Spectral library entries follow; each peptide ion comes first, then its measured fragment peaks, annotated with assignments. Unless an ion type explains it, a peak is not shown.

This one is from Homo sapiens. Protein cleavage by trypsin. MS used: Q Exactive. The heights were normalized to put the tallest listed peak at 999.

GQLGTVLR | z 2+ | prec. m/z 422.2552
72.081 166 imm(V)
84.045 125 imm(Q-NH3)
86.097 501 imm(L/I)
158.092 110 a2
169.061 592 b2-NH3
175.119 333 y1
186.087 999 b2
271.176 92 a3
288.202 179 y2
299.172 29 b3
387.272 103 y3
488.319 128 y4
527.328 91 y5-H2O
545.340 846 y5
640.415 56 y6-H2O
658.424 719 y6
Estimated confidence: almost certain

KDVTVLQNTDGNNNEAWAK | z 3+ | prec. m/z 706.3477
147.113 734 y1
159.092 477 imm(W)
200.139 208 y2-H2O
201.123 117 y2-NH3
216.098 257 internal-NT
218.150 957 y2
226.119 119 b2-H2O
242.150 421 internal-LQ
244.129 335 b2
258.124 112 internal-AW
343.197 508 b3
404.229 619 y3
426.235 216 b4-H2O
444.246 129 b4
475.266 501 y4
515.319 269 a5
525.303 368 b5-H2O
543.313 999 b5
604.308 345 y5
656.396 566 b6
718.350 251 y6
784.456 476 b7
832.394 372 y7
1003.455 669 y9
1101.453 272 y10-NH3
1118.484 377 y10
1333.570 222 y12
Estimated confidence: almost certain

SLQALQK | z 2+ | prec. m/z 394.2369
60.045 122 a1
84.045 235 imm(Q-NH3)
84.081 206 imm(K-NH3)
86.097 999 imm(L/I)
101.071 289 imm(Q)
129.102 209 y1-H2O
130.086 102 y1-NH3
147.113 132 y1
173.128 966 a2
201.123 146 b2
257.160 73 y2-H2O
258.145 88 y2-NH3
275.170 47 y2
388.255 86 y3
459.291 74 y4
570.322 132 y5-NH3
587.351 100 y5
Estimated confidence: almost certain

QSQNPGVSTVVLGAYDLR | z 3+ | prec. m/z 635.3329
175.119 279 y1
243.109 184 internal-QN
288.203 873 y2
458.200 136 b4
612.272 209 b6
637.330 150 y5
694.354 999 y6
711.341 178 b7
807.435 504 y7
881.407 132 b9-H2O
906.504 391 y8
980.476 94 b10-H2O
Estimated confidence: almost certain

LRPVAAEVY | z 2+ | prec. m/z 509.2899
72.081 999 imm(V)
84.045 42 imm(E-H2O)
86.097 134 imm(L/I)
102.055 98 imm(E)
136.076 184 imm(Y)
182.081 256 y1
253.166 49 b2-NH3
270.193 30 b2
281.150 41 y2
537.352 53 b5
580.392 28 a6
608.387 114 b6
709.433 117 a7
737.430 524 b7
808.503 61 a8
836.501 76 b8
Estimated confidence: almost certain